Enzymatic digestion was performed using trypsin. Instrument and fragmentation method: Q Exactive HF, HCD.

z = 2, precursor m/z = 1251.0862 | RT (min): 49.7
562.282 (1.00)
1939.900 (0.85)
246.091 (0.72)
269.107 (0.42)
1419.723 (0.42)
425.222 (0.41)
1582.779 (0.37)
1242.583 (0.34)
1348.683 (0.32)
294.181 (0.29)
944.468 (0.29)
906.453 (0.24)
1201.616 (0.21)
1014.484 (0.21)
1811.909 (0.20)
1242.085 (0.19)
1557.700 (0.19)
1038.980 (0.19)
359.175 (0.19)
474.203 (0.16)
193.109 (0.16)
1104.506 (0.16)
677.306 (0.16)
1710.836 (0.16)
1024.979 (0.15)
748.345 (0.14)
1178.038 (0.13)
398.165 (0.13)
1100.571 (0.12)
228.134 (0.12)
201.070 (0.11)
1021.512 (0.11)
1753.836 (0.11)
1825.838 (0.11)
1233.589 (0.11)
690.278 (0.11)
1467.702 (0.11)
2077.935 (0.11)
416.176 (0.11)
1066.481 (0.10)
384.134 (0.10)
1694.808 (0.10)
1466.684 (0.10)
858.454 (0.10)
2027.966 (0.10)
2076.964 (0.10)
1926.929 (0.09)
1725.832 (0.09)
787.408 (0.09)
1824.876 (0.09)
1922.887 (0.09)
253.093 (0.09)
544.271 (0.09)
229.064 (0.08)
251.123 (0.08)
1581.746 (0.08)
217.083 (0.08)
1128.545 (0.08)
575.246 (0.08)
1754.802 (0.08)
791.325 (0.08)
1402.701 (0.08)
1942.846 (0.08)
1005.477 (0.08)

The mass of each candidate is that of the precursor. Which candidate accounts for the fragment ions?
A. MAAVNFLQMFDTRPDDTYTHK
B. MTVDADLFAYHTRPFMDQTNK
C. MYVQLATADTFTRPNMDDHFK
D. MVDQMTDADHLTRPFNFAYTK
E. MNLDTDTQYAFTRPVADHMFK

Option E: MNLDTDTQYAFTRPVADHMFK.

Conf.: near certain, 99%
Annotation: 217.083 [int(DT)], 228.134 [int(NL)], 229.064 [b2-NH3], 246.091 [b2], 253.093 [int(DH)], 269.107 [int(HM)], 294.181 [y2], 359.175 [b3], 384.134 [int(DHM)], 416.176 [int(HMF)], 425.222 [y3], 474.203 [b4], 544.271 [y4-H2O], 562.282 [y4], 575.246 [b5], 677.306 [y5], 690.278 [b6], 748.345 [y6], 791.325 [b7], 906.453 [y15^2], 944.468 [y8], 1005.477 [y17-H2O^2], 1014.484 [y17^2], 1038.980 [b18^2], 1100.571 [y9], 1104.506 [b19^2], 1128.545 [y19^2], 1178.038 [b20^2], 1201.616 [y10], 1242.085 [parent-H2O^2], 1242.583 [parent-NH3^2], 1348.683 [y11], 1402.701 [y12-NH3], 1419.723 [y12], 1557.700 [b13], 1582.779 [y13], 1710.836 [y14], 1725.832 [a15], 1753.836 [b15], 1811.909 [y15], 1824.876 [b16], 1922.887 [b17-NH3], 1926.929 [y16], 1939.900 [b17], 2027.966 [y17], 2076.964 [b18]